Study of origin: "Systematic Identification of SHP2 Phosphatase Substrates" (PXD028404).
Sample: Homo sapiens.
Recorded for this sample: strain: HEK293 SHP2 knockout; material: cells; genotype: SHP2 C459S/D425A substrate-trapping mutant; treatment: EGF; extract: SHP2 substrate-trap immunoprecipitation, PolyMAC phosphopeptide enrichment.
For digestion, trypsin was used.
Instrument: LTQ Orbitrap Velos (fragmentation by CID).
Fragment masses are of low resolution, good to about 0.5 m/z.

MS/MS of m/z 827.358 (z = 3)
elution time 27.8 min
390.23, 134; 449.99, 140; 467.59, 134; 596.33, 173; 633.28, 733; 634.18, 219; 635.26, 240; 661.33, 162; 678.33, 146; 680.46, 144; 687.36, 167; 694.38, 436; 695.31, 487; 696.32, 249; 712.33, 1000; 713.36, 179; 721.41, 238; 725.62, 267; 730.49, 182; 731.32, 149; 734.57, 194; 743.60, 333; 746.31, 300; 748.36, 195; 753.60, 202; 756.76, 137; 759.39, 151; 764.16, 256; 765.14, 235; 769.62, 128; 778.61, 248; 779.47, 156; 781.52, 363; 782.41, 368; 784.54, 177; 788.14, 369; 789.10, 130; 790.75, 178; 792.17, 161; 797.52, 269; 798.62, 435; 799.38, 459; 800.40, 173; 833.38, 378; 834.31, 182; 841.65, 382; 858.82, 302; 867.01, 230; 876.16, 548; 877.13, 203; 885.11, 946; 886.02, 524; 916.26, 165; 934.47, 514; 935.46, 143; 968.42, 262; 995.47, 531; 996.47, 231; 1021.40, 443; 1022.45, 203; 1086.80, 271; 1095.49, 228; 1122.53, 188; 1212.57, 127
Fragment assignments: y3 390.23, y4 633.28, y5 746.31, y6 833.38, y8 1021.40, y9 1122.53, y10²⁺ 635.26, y12²⁺ 743.60, y14²⁺ 841.65, y15²⁺ 885.11, b7 712.33, b8 799.38, b10 995.47, b14²⁺ 730.49, b7-H2O 694.38, b7-NH3 695.31, b14-H2O²⁺ 721.41, y7 or y16²⁺ 934.47, y4+i 634.18, b7-NH3+i 696.32, b7+i 713.36, b8+i 800.40, y6+i 834.31, b10+i 996.47, y8+i 1022.45
Interpretation: QGSPDQVSPVSEM(ox)TSTSLY(ph)QDK
Est. probability: 98%
Other contenders: n/a
Molecular formula: C99H159N26O44PS
Theoretical neutral mass: 2479.0462 Da
Matched intensity: 51%
Bonds covered: 10 of 21
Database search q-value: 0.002
Protein match: Microtubule-associated protein 1B (MAP1B, P46821)
Neutral mass: 2479.052 Da